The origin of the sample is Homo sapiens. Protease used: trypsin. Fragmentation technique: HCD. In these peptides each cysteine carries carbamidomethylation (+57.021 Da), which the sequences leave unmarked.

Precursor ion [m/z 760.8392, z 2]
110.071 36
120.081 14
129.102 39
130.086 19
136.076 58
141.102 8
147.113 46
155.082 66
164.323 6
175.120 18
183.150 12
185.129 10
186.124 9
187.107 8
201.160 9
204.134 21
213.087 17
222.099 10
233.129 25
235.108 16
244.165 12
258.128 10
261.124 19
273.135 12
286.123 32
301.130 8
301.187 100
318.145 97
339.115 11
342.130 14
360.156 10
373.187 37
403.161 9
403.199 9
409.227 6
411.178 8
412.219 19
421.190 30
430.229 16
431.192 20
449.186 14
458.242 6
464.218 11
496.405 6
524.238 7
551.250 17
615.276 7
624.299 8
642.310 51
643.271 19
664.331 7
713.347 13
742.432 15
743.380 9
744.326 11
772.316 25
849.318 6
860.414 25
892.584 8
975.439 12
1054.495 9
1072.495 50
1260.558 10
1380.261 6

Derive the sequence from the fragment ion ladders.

The uncharged mass of the precursor at m/z 760.8392 (2+) is 1519.664 Da.

y series from the C-terminal end, starting value H2O + H+ (19.018):
y1 147.113: +128.095 = K
y2 204.134: +57.021 = G
y3 301.187: +97.053 = P
y4 430.229: +129.042 = E
y6 642.310: +212.081 = tentatively D + P, order unknown
y7 713.347: +71.037 = A
y8 860.414: +147.067 = F
y9 975.439: +115.025 = tentatively D
y10 1072.495: +97.056 = P
y12 1260.558: +188.063 = tentatively G + M, or S + T, order unknown
Taking the last y ion from MH+ leaves 260.11 = tentatively L/I + M(+15.99), or P + Y, order unknown

We read the b series from the N-terminus, starting from a proton (1.007):
b2 261.124: +260.117 = tentatively L/I + M(+15.99), or P + Y, order unknown
b3 318.145: +57.021 = G
b4 449.186: +131.041 = M

These steps get as far as (260.117 Da)GMP(115.025 Da)FA(212.081 Da)EPGK, leaving the gaps open.

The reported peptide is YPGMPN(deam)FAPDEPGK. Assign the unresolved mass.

- YP: calculated 260.116, observed 260.117
- N(deam): calculated 115.027, observed 115.025
- PD: calculated 212.080, observed 212.081
The whole peptide comes to 1519.665 Da, against 1519.664 measured.

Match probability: 0.99
Labelled peaks: 147.11 = y1, 204.13 = y2, 301.19 = y3, 430.23 = y4, 642.31 = y6, 713.35 = y7, 860.41 = y8, 975.44 = y9, 1072.50 = y10, 1260.56 = y12, 261.12 = b2, 318.15 = b3, 449.19 = b4, 129.10 = y1-H2O, 130.09 = y1-NH3, 186.12 = y2-H2O, 187.11 = y2-NH3, 412.22 = y4-H2O, 624.30 = y6-H2O, 233.13 = a2, 421.19 = a4, 155.08 = int PG, 213.09 = int PN(deam), 286.12 = int PGM, 342.13 = int PDE, 360.16 = int PN(deam)F, 431.19 = int PN(deam)FA, 643.27 = int PN(deam)FAPD, 120.08 = immonium F, 136.08 = immonium Y